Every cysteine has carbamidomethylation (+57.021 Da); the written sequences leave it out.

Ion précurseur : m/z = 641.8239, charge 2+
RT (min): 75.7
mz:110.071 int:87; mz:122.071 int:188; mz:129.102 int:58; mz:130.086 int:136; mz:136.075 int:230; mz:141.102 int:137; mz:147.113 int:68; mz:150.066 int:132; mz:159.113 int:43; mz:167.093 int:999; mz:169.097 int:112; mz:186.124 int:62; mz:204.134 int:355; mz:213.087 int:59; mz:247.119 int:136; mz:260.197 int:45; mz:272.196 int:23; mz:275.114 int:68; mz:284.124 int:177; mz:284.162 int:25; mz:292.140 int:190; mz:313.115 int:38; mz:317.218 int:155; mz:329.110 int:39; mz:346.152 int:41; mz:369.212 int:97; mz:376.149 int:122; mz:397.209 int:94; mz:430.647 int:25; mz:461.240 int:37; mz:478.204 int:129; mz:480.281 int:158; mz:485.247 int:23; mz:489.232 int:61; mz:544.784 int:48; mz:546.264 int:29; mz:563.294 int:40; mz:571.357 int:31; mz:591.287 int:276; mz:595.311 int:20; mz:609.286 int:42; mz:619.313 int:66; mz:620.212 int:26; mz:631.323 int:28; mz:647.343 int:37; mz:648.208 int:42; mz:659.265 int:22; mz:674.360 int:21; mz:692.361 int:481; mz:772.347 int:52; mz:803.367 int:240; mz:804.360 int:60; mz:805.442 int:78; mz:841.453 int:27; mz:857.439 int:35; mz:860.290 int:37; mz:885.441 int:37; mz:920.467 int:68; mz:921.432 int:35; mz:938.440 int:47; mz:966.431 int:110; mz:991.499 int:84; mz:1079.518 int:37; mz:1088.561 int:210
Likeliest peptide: [Delta:H(2)C(2)]-M[Oxidation]KETAEAYLGK
Reliability: 0.30
Other contenders: -
Explained peaks:
y1-H2O	129.102
y1-NH3	130.086
immonium Y	136.075
y1	147.113
y2-H2O	186.124
y2	204.134
y3	317.218
y4	480.281
b7	803.367
b8	966.431

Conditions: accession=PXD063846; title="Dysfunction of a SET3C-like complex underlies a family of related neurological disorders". Derived from Mus musculus. The enzyme used for digestion was trypsin. Fragmentation by HCD.